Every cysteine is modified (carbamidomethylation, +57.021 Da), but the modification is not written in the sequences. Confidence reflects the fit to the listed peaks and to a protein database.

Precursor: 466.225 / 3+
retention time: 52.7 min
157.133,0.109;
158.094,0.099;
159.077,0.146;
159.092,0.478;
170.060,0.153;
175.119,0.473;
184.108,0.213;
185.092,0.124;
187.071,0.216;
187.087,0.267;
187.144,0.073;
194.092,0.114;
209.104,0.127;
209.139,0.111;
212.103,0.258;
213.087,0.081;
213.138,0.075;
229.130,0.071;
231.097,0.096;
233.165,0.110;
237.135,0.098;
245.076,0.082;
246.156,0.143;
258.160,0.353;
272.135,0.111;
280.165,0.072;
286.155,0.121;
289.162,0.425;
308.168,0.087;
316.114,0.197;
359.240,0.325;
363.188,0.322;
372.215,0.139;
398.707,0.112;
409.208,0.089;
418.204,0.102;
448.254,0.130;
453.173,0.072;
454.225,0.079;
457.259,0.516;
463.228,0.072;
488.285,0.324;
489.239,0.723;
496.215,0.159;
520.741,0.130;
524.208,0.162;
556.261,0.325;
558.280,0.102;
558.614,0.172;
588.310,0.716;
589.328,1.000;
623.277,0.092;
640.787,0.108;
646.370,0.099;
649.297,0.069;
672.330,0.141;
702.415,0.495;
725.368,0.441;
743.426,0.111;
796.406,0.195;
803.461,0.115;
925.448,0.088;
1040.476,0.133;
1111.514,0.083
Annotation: 175.12 = y1 +R; 289.16 = y2 +N; 418.20 = y3 +E; 489.24 = y4 +A; 588.31 = y5 +V; 725.37 = y6 +H; 363.19 = y6++; 796.41 = y7 +A; 398.71 = y7++; 925.45 = y8 +E; 463.23 = y8++; 1040.48 = y9 +D; 520.74 = y9++; 1111.51 = y10 +A; 556.26 = y10++; 649.30 = y11++ +W; 286.16 = b2 +VW; 158.09 = y1-NH3; 272.14 = y2-NH3; 454.23 = y8-H2O++; 640.79 = y11-NH3++; 258.16 = a2; 159.08 = AD-CO internal; 187.07 = AD internal; 209.10 = AH internal; 209.14 = HV-CO internal; 237.14 = HV internal; 245.08 = DE internal; 316.11 = ADE internal; 453.17 = DEAH internal; 159.09 = W immonium
Suggested sequence: VWADEAHVAENR
Probability: 99%
Modifications: none | Chemical formula: C60H89N19O20 | Monoisotopic mass: 1395.6531 Da | Explained intensity: 52% | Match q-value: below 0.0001 | Protein match: Aminotransferase, classes I and II (SPO3417, Q5LMZ5) | Residues: 287-298 | Order not shown by the fragments: none
Further peaks fit a co-eluting peptide: QTITELAR (2+), giving 246.16 = y2; 359.24 = y3; 488.29 = y4; 589.33 = y5; 702.42 = y6; 803.46 = y7

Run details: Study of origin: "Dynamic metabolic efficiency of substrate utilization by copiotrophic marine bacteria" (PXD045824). Species listed for the study: Alteromonas macleodii and Ruegeria pomeroyi DSS-3. Digestion of the proteins employed trypsin. The instrument was Orbitrap Fusion.